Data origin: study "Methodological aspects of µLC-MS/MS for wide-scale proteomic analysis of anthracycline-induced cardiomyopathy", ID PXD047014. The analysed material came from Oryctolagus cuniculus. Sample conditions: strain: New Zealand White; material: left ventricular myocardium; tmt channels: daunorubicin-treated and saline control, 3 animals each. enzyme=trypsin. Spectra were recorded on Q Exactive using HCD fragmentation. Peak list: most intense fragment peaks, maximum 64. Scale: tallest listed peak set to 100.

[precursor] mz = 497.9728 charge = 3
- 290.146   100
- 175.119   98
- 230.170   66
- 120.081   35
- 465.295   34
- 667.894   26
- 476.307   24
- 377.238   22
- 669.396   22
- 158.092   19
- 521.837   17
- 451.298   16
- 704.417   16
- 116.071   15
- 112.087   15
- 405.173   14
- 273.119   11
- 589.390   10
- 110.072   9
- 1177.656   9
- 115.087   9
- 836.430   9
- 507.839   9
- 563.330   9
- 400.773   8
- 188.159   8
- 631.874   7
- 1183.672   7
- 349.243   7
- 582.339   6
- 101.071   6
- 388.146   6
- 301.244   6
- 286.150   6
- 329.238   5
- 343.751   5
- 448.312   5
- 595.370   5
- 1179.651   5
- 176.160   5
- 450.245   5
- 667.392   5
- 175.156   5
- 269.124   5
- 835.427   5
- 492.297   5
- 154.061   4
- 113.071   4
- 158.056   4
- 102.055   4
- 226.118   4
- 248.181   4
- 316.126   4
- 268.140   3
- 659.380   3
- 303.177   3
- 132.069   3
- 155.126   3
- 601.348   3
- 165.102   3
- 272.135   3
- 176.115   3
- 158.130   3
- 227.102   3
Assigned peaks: 101.071 (imm Q); 102.055 (imm E); 112.087 (imm R-NH3); 120.081 (imm F); 158.092 (y1-NH3); 175.119 (y1); 230.170 (tag ion); 286.150 (y2-NH3); 301.244 (a1); 303.177 (y2); 329.238 (b1); 343.751 (b2^2); 400.773 (b3^2); 450.245 (y3); 465.295 (b4^2); 492.297 (parent-NH3^3); 521.837 (b5^2); 563.330 (y4); 582.339 (y7^2); 595.370 (b6^2); 601.348 (int(K[TMT6plex]NE))
Candidate: [TMT6plex]-VK[TMT6plex]NELFQR
How sure: 0.99
Also possible: none found
Mass error: -0.6 ppm
Matched intensity: 45%
Backbone bonds with an ion: 7 of 7
From protein: 3-hydroxyacyl-CoA dehydrogenase (HADH, A0A5F9D038)
Species: Oryctolagus cuniculus
Neutral mass: 1490.897 Da